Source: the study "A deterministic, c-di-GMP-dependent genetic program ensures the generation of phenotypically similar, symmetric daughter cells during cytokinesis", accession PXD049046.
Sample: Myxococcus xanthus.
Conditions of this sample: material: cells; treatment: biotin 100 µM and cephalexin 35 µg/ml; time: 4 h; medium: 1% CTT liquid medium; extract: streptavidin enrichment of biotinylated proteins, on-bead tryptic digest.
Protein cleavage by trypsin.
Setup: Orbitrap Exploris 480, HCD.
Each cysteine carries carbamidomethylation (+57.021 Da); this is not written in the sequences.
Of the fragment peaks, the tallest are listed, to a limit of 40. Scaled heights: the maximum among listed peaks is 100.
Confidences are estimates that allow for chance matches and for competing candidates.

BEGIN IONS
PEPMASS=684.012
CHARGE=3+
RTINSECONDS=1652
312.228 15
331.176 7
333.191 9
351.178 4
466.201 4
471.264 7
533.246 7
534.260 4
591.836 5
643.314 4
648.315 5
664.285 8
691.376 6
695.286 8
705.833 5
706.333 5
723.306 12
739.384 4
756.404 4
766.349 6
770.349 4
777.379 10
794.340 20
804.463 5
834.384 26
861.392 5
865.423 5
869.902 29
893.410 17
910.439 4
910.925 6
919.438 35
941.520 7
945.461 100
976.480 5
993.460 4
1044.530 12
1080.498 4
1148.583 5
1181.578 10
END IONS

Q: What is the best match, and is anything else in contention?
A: VIVAGAEN[+0.9840]NHVPALMGWDR
How sure: probable, 85%
Also possible: VIVAGAENN[+0.9840]HVPALMGWDR (outside chance, 10%)

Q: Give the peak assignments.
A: b3+ (312.228); internal NHV (351.178); internal N[+0.9840]NHV (466.201); y4+ (533.246); y11++ (648.315); y5+ (664.285); y12++ (705.833); y12++ M+1 (706.333); y13++ (770.349); y6+ (777.379); y15++ (834.384); y16-NH3++ (861.392); y16++ (869.902); y17-H2O++ (910.439); y17-NH3++ (910.925); y17++ (919.438); y8+ (945.461); y9+ (1044.530); y10+ (1181.578)

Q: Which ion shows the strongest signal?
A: It is y8+ at m/z 945.461: the last 8 residues (PALMGWDR), charge 1+.

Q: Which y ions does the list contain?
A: y4, y5, y6, y8, y9, y10, y11, y12, y13, y15, y16 and y17.

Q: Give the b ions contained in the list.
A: b3.